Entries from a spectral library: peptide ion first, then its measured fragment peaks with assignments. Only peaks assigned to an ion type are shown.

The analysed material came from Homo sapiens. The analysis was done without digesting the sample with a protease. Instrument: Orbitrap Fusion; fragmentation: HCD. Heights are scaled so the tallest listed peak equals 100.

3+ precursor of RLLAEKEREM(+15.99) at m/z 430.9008
102.055 | 53.25% <immonium E>
112.087 | 21.72% <immonium R-NH3>
166.053 | 11.72% <y1>
242.197 | 27.45% <a2>
253.166 | 16.62% <b2-NH3>
270.192 | 60.28% <b2>
346.158 | 12.89% <y5-NH3++>
355.282 | 45.99% <a3>
366.249 | 13.92% <b3-NH3>
383.277 | 95.76% <b3>
387.199 | 40.01% <y3-CH4SO>
409.567 | 69.05% <prec-CH4SO+++>
420.750 | 11.35% <b7++>
424.897 | 23.68% <prec-H2O+++>
425.228 | 29.22% <prec-NH3+++>
426.319 | 84.38% <a4>
437.287 | 13.48% <b4-NH3>
451.195 | 11.61% <y3>
454.314 | 100.00% <b4>
516.242 | 87.51% <y4-CH4SO>
555.362 | 67.54% <a5>
562.230 | 21.08% <y4-H2O>
563.324 | 14.19% <b9++>
580.241 | 96.57% <y4>
583.358 | 68.58% <b5>
644.337 | 50.67% <y5-CH4SO>
708.338 | 26.86% <y5>
711.451 | 11.36% <b6>
773.380 | 14.46% <y6-CH4SO>
Conf.: very strong, 99%